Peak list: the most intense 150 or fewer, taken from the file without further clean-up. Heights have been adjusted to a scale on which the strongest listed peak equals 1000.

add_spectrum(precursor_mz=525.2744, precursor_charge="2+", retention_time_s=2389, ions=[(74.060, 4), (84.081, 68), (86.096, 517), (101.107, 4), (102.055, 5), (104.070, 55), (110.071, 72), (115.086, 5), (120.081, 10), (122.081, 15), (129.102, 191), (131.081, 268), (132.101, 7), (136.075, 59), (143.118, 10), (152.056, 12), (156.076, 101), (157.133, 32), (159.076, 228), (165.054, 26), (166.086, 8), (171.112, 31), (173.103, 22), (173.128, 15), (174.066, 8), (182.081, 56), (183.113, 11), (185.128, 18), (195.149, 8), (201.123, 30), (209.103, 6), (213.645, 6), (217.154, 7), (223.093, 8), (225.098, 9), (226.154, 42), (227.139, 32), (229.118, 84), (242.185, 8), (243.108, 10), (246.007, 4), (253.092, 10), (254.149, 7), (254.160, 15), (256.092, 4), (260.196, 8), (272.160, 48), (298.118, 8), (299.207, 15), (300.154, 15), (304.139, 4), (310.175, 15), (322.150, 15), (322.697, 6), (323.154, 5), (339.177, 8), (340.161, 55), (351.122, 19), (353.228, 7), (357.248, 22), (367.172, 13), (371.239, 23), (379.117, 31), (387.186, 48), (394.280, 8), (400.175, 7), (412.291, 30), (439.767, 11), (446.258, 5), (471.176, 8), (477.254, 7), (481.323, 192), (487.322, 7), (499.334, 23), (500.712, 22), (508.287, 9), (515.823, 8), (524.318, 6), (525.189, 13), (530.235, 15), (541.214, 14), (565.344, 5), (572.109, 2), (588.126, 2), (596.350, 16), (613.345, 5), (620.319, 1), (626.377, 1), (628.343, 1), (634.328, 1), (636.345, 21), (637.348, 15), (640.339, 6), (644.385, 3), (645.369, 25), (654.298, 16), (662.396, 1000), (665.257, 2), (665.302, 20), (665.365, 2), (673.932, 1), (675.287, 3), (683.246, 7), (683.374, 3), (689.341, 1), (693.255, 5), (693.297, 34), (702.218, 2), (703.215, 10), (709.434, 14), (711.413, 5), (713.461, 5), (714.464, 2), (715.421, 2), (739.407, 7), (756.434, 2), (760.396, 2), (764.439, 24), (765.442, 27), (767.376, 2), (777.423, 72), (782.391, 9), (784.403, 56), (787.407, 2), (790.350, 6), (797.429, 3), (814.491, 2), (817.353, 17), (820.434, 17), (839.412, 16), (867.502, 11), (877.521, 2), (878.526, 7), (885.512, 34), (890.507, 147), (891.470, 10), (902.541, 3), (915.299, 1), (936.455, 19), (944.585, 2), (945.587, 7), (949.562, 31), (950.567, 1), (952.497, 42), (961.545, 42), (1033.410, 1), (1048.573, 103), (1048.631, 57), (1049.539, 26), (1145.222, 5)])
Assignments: immonium L/I 86.10, a2 131.08, b2 159.08, immonium H 110.07, immonium K-17 84.08, immonium Y 136.08, b6 693.30, p 1049.54, y3 357.25, a6 665.30, y6 820.43, b5 530.24, b4 367.17, y7 891.47, y2 260.20, y2-18 242.19, a4 339.18, y1 132.10, b7 790.35, immonium K 101.11, y5 683.37, b6-18 675.29
Peptide call: SAAHYYPKL
P(correct): 90%
Modified residues: none; Formula: C50H72N12O13; Theoretical neutral mass: 1048.5342 Da; Error: +0.1 ppm; Bonds covered: 7 of 8; Protein: Glucose-fructose oxidoreductase domain-containing protein 1 (GFOD1, Q9NXC2); Organism: Homo sapiens; Precursor neutral mass: 1048.534 Da

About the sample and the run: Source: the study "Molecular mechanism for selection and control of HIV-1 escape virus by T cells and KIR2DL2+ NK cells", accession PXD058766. Species listed for the study: Homo sapiens and Human immunodeficiency virus 1. Sample conditions: strain: CD4.221-C*12:02; material: B lymphoblastoid cells; treatment: HIV-1 NL4-3 infection; genotype: virus wild type; time: 3 days post infection; extract: HLA class I peptides (W6/32 immunoprecipitation); fraction: even fraction pool. There was no protease digestion in this experiment. Instrument for these spectra: Q Exactive HF.